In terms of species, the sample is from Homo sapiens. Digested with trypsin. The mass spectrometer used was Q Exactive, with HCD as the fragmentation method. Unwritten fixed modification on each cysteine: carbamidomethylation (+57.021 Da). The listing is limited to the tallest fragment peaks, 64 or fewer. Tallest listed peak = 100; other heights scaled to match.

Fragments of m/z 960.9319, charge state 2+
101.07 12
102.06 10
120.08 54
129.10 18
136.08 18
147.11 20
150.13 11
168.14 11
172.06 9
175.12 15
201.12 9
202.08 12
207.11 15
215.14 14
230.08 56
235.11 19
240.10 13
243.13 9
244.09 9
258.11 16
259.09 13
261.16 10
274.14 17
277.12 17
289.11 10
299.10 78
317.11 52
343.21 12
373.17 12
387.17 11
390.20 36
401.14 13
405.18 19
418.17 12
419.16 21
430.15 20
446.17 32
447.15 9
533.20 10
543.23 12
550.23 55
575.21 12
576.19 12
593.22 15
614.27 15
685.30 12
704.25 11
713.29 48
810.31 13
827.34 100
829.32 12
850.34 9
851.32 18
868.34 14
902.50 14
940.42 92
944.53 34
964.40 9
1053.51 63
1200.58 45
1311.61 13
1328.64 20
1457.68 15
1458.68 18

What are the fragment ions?
827.34,y6+
940.42,y7+
299.10,b3-H2O+
1053.51,y8+
230.08,b2+
550.23,y4+
120.08,imm F
317.11,b3+
713.29,y5+
1200.58,y9+
390.20,y3+
446.17,b4-H2O+
147.11,y1+
1328.64,y10+
405.18,internal FEQ
235.11,internal SF
129.10,y1-H2O+
136.08,imm Y
1458.68,y11+ iso1
851.32,b7-NH3+
277.12,internal FE
258.11,internal EQ
207.11,internal SF-CO
1457.68,y11+
593.22,b5+
1311.61,y10-NH3+
810.31,y6-NH3+
240.10,internal EQ-H2O
101.07,imm Q
373.17,y3-NH3+
576.19,b5-NH3+
202.08,a2+
575.21,b5-H2O+
704.25,b6-NH3+
387.17,internal FEQ-H2O
261.16,internal FI
289.11,a3+
533.20,y4-NH3+
102.06,imm E
447.15,b4-NH3+
964.40,b8-NH3+
244.09,internal NE
850.34,b7-H2O+

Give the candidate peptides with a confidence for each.
DNSFEQFIINYCNEK
Estimated confidence: 0.99

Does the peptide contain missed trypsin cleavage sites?
None present.

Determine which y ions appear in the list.
y1, y3, y4, y5, y6, y7, y8, y9, y10 and y11.

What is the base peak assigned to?
The peak at m/z 827.34 is y6+: the last 6 residues (NYCNEK), charge 1+.

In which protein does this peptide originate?
Unconventional myosin-Ib (MYO1B, O43795), residues 396 to 410.